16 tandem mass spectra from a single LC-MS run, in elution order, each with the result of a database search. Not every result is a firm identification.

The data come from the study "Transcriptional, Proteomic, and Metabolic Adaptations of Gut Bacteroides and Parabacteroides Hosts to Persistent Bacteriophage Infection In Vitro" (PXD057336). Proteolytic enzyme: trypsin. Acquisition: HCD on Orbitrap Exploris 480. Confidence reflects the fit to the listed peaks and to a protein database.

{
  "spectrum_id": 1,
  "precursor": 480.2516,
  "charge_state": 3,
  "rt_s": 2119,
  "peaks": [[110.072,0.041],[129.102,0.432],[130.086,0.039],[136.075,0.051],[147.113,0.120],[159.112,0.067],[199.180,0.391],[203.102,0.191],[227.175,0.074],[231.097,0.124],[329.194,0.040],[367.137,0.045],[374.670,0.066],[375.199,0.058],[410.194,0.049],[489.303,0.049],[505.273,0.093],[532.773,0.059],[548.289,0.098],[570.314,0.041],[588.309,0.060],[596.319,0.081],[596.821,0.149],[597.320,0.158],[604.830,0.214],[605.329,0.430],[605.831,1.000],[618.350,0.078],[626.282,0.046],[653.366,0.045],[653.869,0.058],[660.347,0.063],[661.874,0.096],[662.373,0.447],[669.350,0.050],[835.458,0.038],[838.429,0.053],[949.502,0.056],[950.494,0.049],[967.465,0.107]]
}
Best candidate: TEIKEGYEDVKK (prob. 99%)
Backbone bonds with an ion: 8 of 11; Residues whose order the peaks leave open: G6-Y7, D9-K11
Ion assignments:
129.102: y1-H2O
130.086: y1-NH3
136.075: immonium Y
147.113: y1
203.102: a2
231.097: b2
489.303: y4
548.289: y9^2
596.319: y10-NH3^2
604.830: y10^2
618.350: y5
660.347: y11-H2O^2
669.350: y11^2
838.429: y7
967.465: y8

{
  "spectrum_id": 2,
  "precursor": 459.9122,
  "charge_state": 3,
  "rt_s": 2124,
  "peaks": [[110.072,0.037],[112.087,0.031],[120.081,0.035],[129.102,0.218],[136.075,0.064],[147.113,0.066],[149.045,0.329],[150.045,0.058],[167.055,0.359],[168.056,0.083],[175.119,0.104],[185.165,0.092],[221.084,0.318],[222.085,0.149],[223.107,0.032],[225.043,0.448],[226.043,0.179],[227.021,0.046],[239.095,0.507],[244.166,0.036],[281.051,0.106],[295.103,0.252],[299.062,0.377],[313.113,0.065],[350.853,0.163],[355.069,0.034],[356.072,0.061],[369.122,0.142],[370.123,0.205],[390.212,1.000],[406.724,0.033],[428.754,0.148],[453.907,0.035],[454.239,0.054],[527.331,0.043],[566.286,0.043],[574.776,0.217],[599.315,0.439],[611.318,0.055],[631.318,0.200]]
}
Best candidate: VIDRDGREVYR (prob. 90%)
Backbone bonds with an ion: 4 of 10; Residues whose order the peaks leave open: V1-D3, R4-D5, G6-R7, E8-Y10
Ion assignments:
112.087: immonium R-NH3
136.075: immonium Y
175.119: y1
185.165: a2
350.853: y8^3
390.212: y6^2
406.724: b7^2
453.907: precursor-H2O^3
454.239: precursor-NH3^3
574.776: y9-NH3^2
599.315: b5
631.318: y10-NH3^2

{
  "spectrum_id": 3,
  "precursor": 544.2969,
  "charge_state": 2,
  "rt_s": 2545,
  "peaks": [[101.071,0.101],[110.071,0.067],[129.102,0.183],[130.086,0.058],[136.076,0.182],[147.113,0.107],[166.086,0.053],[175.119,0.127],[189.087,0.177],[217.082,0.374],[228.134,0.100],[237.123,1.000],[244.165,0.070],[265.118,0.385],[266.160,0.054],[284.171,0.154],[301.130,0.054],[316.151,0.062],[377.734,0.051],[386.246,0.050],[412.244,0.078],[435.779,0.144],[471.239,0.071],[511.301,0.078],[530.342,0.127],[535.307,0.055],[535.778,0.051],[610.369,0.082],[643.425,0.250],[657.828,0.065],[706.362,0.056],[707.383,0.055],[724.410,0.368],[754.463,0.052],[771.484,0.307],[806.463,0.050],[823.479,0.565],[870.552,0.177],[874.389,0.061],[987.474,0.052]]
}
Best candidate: TYVNVNIHK (prob. 99%)
Backbone bonds with an ion: 6 of 8; Residues whose order the peaks leave open: T1-Y2, N6-I7
Ion assignments:
110.071: immonium H
129.102: y1-H2O
130.086: y1-NH3
136.076: immonium Y
147.113: y1
228.134: internal-NI
237.123: a2
265.118: b2
266.160: y2-H2O
284.171: y2
412.244: y7^2
511.301: y4
610.369: y5
707.383: y6-NH3
724.410: y6
823.479: y7
Likely also present: SEVQLNIKR [z=2] - y1 175.119, b2 217.082, b3 316.151, y4 530.342, y5 643.425, y6 771.484, y7 870.552

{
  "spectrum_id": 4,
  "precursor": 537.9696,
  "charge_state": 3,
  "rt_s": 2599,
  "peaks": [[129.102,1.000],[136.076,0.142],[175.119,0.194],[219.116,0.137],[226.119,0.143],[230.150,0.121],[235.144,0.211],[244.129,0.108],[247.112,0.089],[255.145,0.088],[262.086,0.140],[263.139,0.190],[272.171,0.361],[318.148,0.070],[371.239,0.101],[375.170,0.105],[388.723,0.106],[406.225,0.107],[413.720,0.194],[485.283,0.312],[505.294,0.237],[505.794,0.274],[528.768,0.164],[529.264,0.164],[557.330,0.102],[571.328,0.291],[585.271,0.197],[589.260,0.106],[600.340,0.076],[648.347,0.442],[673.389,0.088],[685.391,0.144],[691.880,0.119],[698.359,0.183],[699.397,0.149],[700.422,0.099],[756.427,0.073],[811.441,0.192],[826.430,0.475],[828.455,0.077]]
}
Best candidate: TKIDSKIPEGPVAEK (prob. 90%)
Backbone bonds with an ion: 4 of 14; Residues whose order the peaks leave open: T1-K2, I3-K6, P8-E9, G10-K15
Ion assignments:
129.102: y1-H2O
230.150: b2
413.720: y8^2
600.340: y6
673.389: b6
691.880: y13^2
826.430: y8

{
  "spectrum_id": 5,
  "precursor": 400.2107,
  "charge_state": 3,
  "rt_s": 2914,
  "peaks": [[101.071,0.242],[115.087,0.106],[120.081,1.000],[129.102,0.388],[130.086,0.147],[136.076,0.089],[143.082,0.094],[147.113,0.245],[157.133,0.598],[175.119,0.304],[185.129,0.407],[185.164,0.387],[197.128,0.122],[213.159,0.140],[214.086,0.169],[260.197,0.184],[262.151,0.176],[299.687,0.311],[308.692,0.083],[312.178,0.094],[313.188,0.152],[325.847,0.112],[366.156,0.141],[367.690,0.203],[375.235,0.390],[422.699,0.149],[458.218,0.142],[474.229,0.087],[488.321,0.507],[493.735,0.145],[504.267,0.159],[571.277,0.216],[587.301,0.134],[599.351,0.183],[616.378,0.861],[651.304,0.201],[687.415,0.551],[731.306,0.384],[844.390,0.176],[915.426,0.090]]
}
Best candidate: VLAALC[Carbamidomethyl]C[Carbamidomethyl]VHR (prob. 99%)
Backbone bonds with an ion: 7 of 9; Residues whose order the peaks leave open: V1-L2, C7-V8
Ion assignments:
175.119: y1
185.164: a2
213.159: b2
312.178: y2
366.156: y5^2
422.699: y6^2
458.218: y7^2
493.735: y8^2
571.277: y4
731.306: y5
844.390: y6
915.426: y7
Likely also present: LAQILSR [z=2] - b2 185.129, y2 262.151, b3 313.188, y3 375.235, y4 488.321, y5 616.378, y6 687.415

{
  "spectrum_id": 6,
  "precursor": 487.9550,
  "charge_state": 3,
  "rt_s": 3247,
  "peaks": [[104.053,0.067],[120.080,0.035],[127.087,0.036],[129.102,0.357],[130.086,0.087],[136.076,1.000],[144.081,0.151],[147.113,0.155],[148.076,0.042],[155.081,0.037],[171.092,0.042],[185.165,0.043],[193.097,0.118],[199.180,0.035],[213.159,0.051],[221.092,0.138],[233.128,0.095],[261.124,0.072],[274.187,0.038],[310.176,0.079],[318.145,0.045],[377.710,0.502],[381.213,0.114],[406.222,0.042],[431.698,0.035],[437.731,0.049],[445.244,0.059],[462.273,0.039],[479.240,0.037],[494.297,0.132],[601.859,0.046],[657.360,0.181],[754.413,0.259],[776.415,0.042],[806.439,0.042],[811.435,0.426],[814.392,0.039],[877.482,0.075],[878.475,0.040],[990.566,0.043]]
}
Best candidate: MKVLIATDKPFAK (prob. 90%)
Backbone bonds with an ion: 6 of 12; Residues whose order the peaks leave open: M1-K2, V3-L4, T7-K9, P10-A12
Ion assignments:
104.053: immonium M
120.080: immonium F
129.102: y1-H2O
130.086: y1-NH3
147.113: y1
445.244: y4-NH3
462.273: y4
601.859: y11^2
806.439: y7
877.482: y8
990.566: y9
Likely also present: YGPYIAYK [z=2] - b2 221.092, y2 310.176, b3 318.145, y3 381.213, y4 494.297, y5 657.360, y6 754.413, y7 811.435

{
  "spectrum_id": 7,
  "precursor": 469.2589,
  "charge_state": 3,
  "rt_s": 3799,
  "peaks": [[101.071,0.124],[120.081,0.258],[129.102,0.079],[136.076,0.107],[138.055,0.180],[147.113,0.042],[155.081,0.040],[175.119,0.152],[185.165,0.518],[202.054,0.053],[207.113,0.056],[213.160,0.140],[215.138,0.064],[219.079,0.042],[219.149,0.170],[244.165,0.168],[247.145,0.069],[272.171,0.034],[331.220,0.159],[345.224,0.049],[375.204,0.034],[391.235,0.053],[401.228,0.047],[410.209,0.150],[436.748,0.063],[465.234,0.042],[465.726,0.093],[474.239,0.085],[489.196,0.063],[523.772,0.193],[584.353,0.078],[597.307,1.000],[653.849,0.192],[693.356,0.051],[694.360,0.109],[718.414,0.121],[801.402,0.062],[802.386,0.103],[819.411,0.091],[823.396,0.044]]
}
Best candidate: VIFVQPEFDRR (prob. 99%)
Backbone bonds with an ion: 7 of 10; Residues whose order the peaks leave open: P6-D9
Ion assignments:
101.071: immonium Q
120.081: immonium F
175.119: y1
185.165: a2
213.160: b2
219.149: internal-FV-CO
247.145: internal-FV
331.220: y2
375.204: internal-FVQ
410.209: y6^2
465.234: y7-H2O^2
465.726: y7-NH3^2
474.239: y7^2
489.196: internal-PEFD
523.772: y8^2
597.307: y9^2
653.849: y10^2
801.402: y6-H2O
802.386: y6-NH3
819.411: y6

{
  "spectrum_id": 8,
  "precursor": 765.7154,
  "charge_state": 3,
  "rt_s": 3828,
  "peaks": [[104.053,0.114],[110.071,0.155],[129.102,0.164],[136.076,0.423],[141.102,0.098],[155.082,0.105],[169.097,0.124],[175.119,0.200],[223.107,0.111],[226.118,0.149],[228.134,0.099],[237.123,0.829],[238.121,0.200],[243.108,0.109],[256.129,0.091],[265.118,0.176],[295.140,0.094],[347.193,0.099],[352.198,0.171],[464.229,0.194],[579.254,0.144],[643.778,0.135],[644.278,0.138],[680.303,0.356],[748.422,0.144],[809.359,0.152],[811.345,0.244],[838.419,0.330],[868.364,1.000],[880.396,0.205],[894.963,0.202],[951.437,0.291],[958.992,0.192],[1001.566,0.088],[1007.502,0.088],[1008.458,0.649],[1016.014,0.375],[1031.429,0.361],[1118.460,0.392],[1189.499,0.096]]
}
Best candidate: TYNGAIGMDDQKNVIQTVAEK (prob. 90%)
Backbone bonds with an ion: 6 of 20; Residues whose order the peaks leave open: T1-Y2, G4-A5, G7-K12, N13-V18, A19-K21
Ion assignments:
104.053: immonium M
129.102: y1-H2O
136.076: immonium Y
237.123: a2
243.108: internal-NGA
265.118: b2
347.193: y3
838.419: y15^2
894.963: y16^2
958.992: y18^2
1001.566: y9
1007.502: y19-NH3^2
1016.014: y19^2
Likely also present: TLHPDNMAAGPASYGMTDTMGR [z=3] - y1 175.119, b3 352.198, y4 464.229, y5 579.254, y6 680.303, b7 809.359, y7 811.345, y8 868.364, b8 880.396, b9 951.437, b10 1008.458, y9 1031.429, y10 1118.460, y11 1189.499

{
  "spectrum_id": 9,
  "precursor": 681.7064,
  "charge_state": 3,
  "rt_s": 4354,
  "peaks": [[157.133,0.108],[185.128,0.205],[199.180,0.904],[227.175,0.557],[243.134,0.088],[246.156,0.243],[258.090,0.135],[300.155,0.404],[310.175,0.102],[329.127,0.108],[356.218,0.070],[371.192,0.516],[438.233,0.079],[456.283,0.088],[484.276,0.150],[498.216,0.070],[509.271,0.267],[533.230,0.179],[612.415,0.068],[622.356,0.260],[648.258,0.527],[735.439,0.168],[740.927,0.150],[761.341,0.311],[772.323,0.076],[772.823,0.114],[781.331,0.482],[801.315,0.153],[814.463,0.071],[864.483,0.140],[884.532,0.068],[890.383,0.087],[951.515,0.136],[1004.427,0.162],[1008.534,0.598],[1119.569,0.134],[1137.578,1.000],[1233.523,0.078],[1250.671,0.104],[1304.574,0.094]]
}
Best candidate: LAAC[Carbamidomethyl]FPEATVVNGTPVIRK (prob. 90%)
Backbone bonds with an ion: 5 of 18; Residues whose order the peaks leave open: L1-A2, A3-C4, P6-V11, N12-T14, P15-K19
Ion assignments:
157.133: a2
185.128: b2
612.415: y5
740.927: y14^2
814.463: y15^2
884.532: y8
Likely also present: LLEGSEIIAQYK [z=2] - b2 227.175, y2 310.175, b3 356.218, y3 438.233, y4 509.271, y5 622.356, y6 735.439, y7 864.483, y8 951.515, y9 1008.534, y10 1137.578

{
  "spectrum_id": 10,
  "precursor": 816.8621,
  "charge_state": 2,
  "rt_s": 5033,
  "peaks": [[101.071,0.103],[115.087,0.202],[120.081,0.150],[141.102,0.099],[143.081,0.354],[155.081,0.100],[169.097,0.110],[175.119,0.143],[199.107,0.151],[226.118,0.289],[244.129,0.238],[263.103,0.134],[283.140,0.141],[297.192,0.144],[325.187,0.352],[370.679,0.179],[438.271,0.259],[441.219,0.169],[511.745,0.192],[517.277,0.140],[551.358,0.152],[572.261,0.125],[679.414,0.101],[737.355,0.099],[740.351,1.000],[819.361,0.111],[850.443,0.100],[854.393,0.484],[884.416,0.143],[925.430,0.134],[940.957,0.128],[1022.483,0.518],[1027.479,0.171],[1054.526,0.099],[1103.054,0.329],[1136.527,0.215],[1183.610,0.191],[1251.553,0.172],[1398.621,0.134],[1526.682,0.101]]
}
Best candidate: DFLDDPIPPC[Carbamidomethyl]GAC[Carbamidomethyl]R (prob. 60%)
Ion assignments:
120.081: immonium F
175.119: y1
263.103: b2
1027.479: y9
Likely also present: AATPGAVILQQFDNPANPAMHER [z=3] - b2 143.081, b3 244.129, y3 441.219, y4 572.261, y6 740.351, y7 854.393, y8 925.430, y9 1022.483, y10 1136.527, y11 1251.553, y12 1398.621, y13 1526.682

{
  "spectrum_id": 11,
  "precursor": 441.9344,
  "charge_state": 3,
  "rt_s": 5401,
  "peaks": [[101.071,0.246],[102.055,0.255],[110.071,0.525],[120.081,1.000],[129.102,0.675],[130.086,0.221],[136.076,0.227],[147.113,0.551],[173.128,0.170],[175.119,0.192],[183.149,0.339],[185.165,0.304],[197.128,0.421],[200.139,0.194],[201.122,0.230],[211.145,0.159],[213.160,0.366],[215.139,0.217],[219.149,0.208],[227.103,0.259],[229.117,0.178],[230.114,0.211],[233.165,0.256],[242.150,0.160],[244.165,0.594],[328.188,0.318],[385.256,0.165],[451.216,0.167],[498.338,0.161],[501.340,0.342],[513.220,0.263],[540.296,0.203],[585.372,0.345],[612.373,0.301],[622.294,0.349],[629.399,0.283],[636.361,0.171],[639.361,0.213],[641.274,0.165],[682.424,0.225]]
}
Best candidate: EIEPLLQAGLIK (prob. 90%)
Backbone bonds with an ion: 3 of 11; Residues whose order the peaks leave open: E1-L6, A8-I11
Ion assignments:
101.071: immonium Q
102.055: a1
129.102: y1-H2O
130.086: y1-NH3
147.113: y1
215.139: a2
451.216: b4-H2O
501.340: y5
612.373: y6-NH3
629.399: y6

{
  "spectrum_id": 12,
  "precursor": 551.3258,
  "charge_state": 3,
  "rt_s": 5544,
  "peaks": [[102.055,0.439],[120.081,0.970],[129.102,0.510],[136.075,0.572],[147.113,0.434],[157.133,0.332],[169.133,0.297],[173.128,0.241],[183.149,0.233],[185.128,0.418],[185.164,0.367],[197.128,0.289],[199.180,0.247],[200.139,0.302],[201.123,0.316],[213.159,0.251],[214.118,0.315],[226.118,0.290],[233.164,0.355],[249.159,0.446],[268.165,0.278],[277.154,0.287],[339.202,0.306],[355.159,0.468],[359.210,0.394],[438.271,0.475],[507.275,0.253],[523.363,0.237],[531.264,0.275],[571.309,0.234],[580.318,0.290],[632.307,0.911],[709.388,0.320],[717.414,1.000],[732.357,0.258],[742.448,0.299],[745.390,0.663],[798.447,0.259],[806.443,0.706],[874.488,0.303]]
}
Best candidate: ALLPNAEIIPISATTK (prob. 90%)
Backbone bonds with an ion: 5 of 15; Residues whose order the peaks leave open: A1-L2, L3-E7, P10-I11, S12-T15
Ion assignments:
102.055: immonium E
129.102: y1-H2O
147.113: y1
157.133: a2
185.128: b2
359.210: y7^2
507.275: y5
709.388: b7
717.414: y7

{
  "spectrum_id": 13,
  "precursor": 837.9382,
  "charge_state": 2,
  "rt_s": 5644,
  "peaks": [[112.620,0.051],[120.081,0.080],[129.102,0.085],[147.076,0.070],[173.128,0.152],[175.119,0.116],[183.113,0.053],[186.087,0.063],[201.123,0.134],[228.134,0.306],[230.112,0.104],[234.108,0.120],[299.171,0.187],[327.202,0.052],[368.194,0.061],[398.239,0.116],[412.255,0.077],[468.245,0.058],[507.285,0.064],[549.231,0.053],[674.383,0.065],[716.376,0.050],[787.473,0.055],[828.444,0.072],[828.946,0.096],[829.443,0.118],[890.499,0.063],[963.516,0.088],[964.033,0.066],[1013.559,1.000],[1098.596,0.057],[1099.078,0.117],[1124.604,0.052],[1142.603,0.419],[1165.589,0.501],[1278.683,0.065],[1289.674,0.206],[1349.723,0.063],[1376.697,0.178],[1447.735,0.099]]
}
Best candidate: INASFEPELSDALLR (prob. 99%)
Backbone bonds with an ion: 8 of 14; Residues whose order the peaks leave open: I1-N2, P7-E8, S10-L14
Ion assignments:
120.081: immonium F
173.128: internal-LS-CO
175.119: y1
183.113: internal-LS-H2O
186.087: internal-NA
201.123: internal-LS
228.134: b2
299.171: b3
368.194: b4-H2O
507.285: y9^2
674.383: y6
787.473: y7
1013.559: y9
1124.604: y10-H2O
1142.603: y10
1289.674: y11
1376.697: y12
1447.735: y13

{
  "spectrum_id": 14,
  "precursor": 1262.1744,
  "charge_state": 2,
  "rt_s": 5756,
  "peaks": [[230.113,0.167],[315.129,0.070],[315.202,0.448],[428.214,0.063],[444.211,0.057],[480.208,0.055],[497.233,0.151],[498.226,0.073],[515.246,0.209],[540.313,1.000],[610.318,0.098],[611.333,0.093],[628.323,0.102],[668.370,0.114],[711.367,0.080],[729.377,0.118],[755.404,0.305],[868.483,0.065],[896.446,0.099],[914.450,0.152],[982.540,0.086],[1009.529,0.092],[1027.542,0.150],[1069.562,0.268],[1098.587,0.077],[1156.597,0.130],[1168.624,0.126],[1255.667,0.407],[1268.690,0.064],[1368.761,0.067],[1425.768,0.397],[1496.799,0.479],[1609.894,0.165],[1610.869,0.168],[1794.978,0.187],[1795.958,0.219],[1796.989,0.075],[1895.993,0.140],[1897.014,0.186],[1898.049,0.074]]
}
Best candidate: SIDQALTGQIAGLSVSNISGAPGAPAK (prob. 99%)
Backbone bonds with an ion: 17 of 26; Residues whose order the peaks leave open: S1-Q4, G8-Q9, G20-A21, P22-A24, P25-K27
Ion assignments:
315.129: internal-DQA
315.202: y3
428.214: internal-IDQA
444.211: b4
497.233: b5-H2O
498.226: b5-NH3
515.246: b5
540.313: y6
610.318: b6-H2O
628.323: b6
668.370: y8
711.367: b7-H2O
729.377: b7
755.404: y9
868.483: y10
896.446: b9-H2O
914.450: b9
982.540: y11
1009.529: b10-H2O
1027.542: b10
1069.562: y12
1098.587: b11
1168.624: y13
1255.667: y14
1268.690: b13
1368.761: y15
1425.768: y16
1496.799: y17
1609.894: y18
1794.978: y20
1895.993: y21

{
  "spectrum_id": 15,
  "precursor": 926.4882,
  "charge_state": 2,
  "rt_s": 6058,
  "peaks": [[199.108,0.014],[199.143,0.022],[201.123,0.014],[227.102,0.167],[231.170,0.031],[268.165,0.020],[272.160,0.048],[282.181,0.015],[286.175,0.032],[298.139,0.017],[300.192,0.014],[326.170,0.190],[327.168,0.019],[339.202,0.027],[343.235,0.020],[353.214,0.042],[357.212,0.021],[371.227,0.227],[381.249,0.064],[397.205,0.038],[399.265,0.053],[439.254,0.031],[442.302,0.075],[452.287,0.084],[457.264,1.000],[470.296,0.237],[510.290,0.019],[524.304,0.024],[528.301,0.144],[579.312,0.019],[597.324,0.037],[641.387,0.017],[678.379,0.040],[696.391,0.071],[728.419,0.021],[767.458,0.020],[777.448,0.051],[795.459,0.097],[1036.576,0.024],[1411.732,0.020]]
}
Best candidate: IVNNPDYPVQFLFTGK (prob. 60%)
Ion assignments:
510.290: y9-NH3^2
1036.576: y9
1411.732: y12

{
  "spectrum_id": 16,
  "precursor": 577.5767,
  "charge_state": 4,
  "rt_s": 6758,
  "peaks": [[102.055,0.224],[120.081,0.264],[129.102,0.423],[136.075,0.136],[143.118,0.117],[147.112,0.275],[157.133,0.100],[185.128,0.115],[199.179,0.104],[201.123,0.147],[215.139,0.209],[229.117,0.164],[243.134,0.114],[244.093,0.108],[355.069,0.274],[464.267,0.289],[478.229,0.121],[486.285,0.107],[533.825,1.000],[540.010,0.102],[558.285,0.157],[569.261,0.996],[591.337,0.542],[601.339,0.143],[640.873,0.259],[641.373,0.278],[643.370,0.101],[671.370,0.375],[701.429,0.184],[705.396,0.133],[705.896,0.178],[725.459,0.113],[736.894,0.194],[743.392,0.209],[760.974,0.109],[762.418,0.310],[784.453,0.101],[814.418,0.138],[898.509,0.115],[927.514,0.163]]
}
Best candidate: KGEVGSILNEVDPVRINALQR (prob. 90%)
Backbone bonds with an ion: 8 of 20; Residues whose order the peaks leave open: K1-S6, P13-I16, N17-R21
Ion assignments:
102.055: immonium E
533.825: y9^2
558.285: b6
591.337: y10^2
601.339: y5
640.873: y11^2
641.373: y11^2+i
671.370: b7
705.396: y12^2
705.896: y12^2+i
762.418: y13^2
784.453: b8